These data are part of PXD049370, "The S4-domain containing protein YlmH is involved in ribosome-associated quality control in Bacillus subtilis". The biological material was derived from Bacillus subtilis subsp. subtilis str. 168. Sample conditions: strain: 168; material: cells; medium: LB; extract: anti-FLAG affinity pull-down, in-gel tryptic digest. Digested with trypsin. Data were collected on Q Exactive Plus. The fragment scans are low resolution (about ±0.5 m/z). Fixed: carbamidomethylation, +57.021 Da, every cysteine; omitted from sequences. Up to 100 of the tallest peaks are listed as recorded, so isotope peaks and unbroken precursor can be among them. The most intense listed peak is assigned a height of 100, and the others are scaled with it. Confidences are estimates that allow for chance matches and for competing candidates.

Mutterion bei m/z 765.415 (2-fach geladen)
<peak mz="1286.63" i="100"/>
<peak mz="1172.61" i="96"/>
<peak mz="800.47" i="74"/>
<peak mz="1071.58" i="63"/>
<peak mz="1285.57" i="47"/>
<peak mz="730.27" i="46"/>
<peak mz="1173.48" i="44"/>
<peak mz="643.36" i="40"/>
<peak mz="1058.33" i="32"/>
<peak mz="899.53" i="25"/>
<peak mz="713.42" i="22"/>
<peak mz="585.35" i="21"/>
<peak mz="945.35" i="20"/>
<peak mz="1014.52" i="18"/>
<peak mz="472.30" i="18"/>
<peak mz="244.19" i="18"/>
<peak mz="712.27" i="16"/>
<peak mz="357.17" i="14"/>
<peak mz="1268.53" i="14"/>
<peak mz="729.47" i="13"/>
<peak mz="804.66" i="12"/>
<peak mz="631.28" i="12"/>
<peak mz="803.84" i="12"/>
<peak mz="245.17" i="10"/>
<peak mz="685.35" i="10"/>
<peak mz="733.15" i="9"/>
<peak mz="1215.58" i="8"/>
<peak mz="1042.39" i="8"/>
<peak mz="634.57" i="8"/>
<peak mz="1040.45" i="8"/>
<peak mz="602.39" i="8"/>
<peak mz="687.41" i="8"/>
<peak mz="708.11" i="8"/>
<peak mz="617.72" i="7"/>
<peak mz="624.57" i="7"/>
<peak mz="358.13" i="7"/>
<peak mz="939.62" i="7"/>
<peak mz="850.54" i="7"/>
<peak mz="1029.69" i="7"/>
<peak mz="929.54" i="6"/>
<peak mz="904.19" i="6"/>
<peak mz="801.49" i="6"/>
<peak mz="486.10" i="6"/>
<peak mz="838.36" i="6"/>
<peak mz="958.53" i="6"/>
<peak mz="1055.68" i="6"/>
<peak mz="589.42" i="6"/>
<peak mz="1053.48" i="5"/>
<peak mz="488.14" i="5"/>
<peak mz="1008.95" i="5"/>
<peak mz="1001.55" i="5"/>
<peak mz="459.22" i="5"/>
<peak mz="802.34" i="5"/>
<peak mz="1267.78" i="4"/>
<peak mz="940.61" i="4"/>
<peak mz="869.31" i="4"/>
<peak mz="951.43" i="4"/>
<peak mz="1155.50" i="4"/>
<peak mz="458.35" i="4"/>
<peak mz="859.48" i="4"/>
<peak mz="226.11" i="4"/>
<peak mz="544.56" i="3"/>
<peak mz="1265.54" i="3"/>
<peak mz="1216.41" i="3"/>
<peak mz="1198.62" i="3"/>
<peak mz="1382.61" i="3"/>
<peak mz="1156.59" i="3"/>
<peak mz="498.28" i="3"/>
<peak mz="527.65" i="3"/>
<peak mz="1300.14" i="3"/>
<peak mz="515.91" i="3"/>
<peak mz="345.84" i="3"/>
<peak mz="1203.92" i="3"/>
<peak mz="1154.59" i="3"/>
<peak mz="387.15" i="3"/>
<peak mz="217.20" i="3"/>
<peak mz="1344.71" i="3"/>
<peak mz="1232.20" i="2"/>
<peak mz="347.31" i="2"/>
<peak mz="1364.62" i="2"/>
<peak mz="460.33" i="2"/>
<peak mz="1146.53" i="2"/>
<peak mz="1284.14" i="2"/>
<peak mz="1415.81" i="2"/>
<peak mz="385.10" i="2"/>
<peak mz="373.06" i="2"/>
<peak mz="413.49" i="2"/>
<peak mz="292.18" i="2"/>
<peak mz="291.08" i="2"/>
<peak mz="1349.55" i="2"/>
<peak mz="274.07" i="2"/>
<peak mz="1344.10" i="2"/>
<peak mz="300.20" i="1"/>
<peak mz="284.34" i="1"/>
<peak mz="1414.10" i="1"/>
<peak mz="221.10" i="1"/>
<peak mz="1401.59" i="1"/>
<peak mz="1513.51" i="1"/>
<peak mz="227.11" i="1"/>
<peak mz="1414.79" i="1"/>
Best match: MIITGDVSQIDLPK
Certainty: 0.99
Chemical formula: C67H116N16O22S; Theoretical neutral mass: 1528.8171 Da; Bond coverage: 11 of 13; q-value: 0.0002; Protein: PhoH-like protein (phoH, P46343); Protein positions: 260-273; Organism: Bacillus subtilis; Observed mass: 1528.815 Da; Order not fixed by the main ion series: M1-I2, P13-K14
Annotated peaks:
a2 217.20
y2-H2O 226.11
y2 244.19
y3 357.17
b4 459.22
y4 472.30
b5-H2O 498.28
y5 585.35
b6 631.28
y12-H2O++ 634.57
y12++ 643.36
b7-H2O 712.27
y6 713.42
b7 730.27
y7 800.47
y7 M+1 801.49
y8 899.53
b9 945.35
y9 1014.52
b10-H2O 1040.45
y10-H2O 1053.48
y10 1071.58
y11-H2O 1154.59
y11 1172.61
b12-H2O or y12-NH3 1268.53
y12 1285.57
b12 1286.63